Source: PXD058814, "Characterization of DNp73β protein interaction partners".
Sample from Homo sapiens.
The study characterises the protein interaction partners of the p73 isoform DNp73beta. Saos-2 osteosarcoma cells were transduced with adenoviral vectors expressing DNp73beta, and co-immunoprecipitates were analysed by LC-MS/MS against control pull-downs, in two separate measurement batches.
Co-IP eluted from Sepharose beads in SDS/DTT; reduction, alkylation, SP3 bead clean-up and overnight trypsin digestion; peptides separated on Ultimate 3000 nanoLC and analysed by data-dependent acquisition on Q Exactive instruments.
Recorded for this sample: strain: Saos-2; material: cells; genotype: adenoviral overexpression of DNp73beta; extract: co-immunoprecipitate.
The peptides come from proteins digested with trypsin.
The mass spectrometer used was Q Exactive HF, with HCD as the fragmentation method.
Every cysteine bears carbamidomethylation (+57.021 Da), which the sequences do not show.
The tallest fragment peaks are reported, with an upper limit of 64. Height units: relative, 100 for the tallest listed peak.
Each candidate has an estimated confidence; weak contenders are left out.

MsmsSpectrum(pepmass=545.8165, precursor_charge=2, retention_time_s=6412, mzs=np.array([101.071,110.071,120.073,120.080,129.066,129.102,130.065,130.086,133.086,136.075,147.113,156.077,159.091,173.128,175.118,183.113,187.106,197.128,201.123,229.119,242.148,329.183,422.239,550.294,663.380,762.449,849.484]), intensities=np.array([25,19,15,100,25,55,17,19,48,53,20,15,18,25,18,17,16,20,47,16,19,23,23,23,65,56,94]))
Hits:
1. GALSVLQQFK, 99%
Mods: none; Monoisotopic mass: 1089.6182 Da; Intensity explained: 73%; Backbone bonds with an ion: 7 of 9; Protein match: Heterogeneous nuclear ribonucleoprotein R (HNRNPR, O43390); Residues: 75-84; Organism: Homo sapiens; Measured neutral mass: 1089.618 Da; Specificity: one end was not made by the enzyme; Order not fixed by the main ion series: G1-A2, Q8-F9
Fragment matches: y1 (147.113); y3 (422.239); y4 (550.294); y5 (663.380); y6 (762.449); y7 (849.484); b2 (129.066); b3 (242.148); b4 (329.183); y1-H2O (129.102); y1-NH3 (130.086); a2 (101.071); int LS-CO (173.128); int LS-H2O (183.113); int SV (187.106); int LS (201.123); imm. F (120.080)